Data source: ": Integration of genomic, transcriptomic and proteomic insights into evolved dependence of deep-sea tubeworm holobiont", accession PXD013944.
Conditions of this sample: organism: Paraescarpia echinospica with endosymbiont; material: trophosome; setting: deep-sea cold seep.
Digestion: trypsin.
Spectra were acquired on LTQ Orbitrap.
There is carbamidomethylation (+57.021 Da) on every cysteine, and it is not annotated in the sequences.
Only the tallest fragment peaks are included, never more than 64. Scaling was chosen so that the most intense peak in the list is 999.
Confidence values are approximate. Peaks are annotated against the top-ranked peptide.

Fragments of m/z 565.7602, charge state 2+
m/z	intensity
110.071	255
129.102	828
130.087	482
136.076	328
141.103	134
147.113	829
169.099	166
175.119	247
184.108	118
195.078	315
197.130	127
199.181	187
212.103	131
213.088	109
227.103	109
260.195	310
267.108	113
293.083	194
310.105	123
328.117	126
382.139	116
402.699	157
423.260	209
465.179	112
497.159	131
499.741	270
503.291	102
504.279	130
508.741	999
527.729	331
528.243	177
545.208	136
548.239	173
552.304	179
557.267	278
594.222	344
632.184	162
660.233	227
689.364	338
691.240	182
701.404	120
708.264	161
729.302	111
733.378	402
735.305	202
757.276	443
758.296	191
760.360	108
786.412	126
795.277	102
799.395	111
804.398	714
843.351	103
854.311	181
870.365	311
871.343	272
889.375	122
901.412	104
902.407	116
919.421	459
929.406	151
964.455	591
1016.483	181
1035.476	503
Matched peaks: 147.11 y1 | 260.20 y2 | 423.26 y3 | 552.30 y4 | 689.36 y5 | 804.40 y6 | 402.70 y6++ | 919.42 y7 | 1016.48 y8 | 508.74 y8++ | 212.10 b2 | 708.26 b6 | 129.10 y1-H2O | 130.09 y1-NH3 | 901.41 y7-H2O | 499.74 y8-H2O++ | 195.08 b2-NH3 | 310.11 b3-NH3 | 691.24 b6-NH3 | 854.31 b7-NH3 | 184.11 a2 | 213.09 int(PD) | 267.11 int(HE) | 328.12 int(PDD) | 382.14 int(DHE) | 594.22 int(PDDHE) | 110.07 imm(H) | 136.08 imm(Y) | 902.41 y7-H2O M+1
Peptide call: NPDDHEYLK, 0.99
Modifications: none | Monoisotopic mass: 1129.5040 Da | Order taken from the database: none